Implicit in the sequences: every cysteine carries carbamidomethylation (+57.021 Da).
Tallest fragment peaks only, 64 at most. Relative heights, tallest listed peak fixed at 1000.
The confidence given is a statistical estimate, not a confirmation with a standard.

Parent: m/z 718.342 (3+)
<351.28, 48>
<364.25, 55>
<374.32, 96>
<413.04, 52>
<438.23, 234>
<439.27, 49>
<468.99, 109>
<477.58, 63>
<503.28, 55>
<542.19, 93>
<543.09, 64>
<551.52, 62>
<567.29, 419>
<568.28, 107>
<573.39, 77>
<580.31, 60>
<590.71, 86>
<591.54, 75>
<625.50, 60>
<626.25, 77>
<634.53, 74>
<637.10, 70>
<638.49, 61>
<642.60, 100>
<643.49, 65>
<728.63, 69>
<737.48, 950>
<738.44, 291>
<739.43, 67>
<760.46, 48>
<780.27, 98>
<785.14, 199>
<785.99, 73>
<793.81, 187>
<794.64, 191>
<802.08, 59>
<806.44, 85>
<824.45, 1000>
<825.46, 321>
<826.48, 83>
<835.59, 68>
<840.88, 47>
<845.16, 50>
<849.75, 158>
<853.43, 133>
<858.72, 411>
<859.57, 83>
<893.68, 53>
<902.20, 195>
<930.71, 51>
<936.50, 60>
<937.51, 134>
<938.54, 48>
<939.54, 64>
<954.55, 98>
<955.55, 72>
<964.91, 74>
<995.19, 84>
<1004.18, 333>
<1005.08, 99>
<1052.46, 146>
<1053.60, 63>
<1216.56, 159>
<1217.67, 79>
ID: TLHLDGSETFDISGIESGM[Oxidation]K, very strong
Mods: oxidation on M19 | Molecular formula: C91H145N23O35S | Share of listed intensity explained: 66% | Bond coverage: 12 of 19 | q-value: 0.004 | Protein's organism: Bdellovibrio bacteriovorus | Measured neutral mass: 2152.004 Da | Order not fixed by the main ion series: T1-L4, G6-E8, S13-I15
Peak annotations: 351.28 = y3 | 438.23 = y4 | 567.29 = y5 | 824.45 = y8 | 937.51 = y9 | 1052.46 = y10 | 845.16 = y16++ | 580.31 = b5 | 853.43 = b8 | 954.55 = b9 | 551.52 = b10++ | 1216.56 = b11 | 793.81 = b15++ | 858.72 = b16++ | 902.20 = b17++ | 930.71 = b18++ | 1004.18 = b19++ | 806.44 = y8-H2O | 936.50 = b9-H2O | 785.14 = b15-H2O++ | 995.19 = b19-H2O++ | 737.48 = y7 or b14++ | 439.27 = y4 13C | 568.28 = y5 13C | 825.46 = y8 13C | 938.54 = y9 13C | 955.55 = b9 13C | 1053.60 = y10 13C | 1217.67 = b11 13C

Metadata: The sample: organism: Bdellovibrio bacteriovorus; material: cells; extract: sucrose gradient top fraction (soluble cytosolic proteins); method: LTQ Orbitrap Velos, CID, 120 min stepped gradient. Proteolysis: trypsin. Fragmentation technique: CID. Low-resolution MS/MS; allow 0.5 m/z on fragment masses.